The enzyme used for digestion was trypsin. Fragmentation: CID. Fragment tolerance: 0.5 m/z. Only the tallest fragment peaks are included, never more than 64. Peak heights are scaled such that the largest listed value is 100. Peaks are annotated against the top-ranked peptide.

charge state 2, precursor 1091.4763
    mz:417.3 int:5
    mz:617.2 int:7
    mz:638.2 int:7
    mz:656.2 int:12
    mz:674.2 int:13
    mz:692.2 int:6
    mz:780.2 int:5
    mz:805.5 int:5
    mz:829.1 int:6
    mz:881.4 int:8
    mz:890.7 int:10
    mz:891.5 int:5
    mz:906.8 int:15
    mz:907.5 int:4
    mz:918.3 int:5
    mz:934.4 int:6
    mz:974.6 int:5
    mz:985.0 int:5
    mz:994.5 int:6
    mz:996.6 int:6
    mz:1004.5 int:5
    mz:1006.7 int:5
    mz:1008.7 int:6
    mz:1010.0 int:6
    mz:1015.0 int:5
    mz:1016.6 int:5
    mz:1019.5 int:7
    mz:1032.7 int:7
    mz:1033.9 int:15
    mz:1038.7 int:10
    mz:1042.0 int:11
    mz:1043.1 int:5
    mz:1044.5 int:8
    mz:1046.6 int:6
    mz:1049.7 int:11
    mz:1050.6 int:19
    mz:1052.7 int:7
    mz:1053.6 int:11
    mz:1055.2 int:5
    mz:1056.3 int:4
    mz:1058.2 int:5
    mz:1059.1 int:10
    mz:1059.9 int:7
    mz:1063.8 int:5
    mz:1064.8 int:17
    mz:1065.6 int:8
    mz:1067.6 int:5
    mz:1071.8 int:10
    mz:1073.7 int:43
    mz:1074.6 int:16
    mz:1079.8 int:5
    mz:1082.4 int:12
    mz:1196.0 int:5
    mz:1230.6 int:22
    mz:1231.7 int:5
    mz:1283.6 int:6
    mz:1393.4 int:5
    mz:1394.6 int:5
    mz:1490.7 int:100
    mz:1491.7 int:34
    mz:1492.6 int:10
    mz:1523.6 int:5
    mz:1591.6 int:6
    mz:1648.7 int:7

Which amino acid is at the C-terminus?
R, that is, arginine.

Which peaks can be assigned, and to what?
417.3 (y3 +LER), 617.2 (y5 +AE), 881.4 (y7 +TY), 1044.5 (y8 +Y), 1230.6 (y10 +GE), 1490.7 (y12 +PY), 1591.6 (y13 +T), 1648.7 (y14 +G), 692.2 (b7), 674.2 (b7-H2O), 934.4 (b9-H2O), 1283.6 (b12-H2O), 1082.4 (parent-H2O^2+), 1231.7 (y10 iso1), 1491.7 (y12 iso1)

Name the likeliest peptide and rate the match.
STDETGTPYGEYTYAELER
Confidence: confident

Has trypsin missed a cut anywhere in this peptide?
Missed sites: 0.

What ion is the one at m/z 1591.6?
Ion: y13. m/z: 1591.6. Corresponds to the last 13 residues (TPYGEYTYAELER), charge 1+.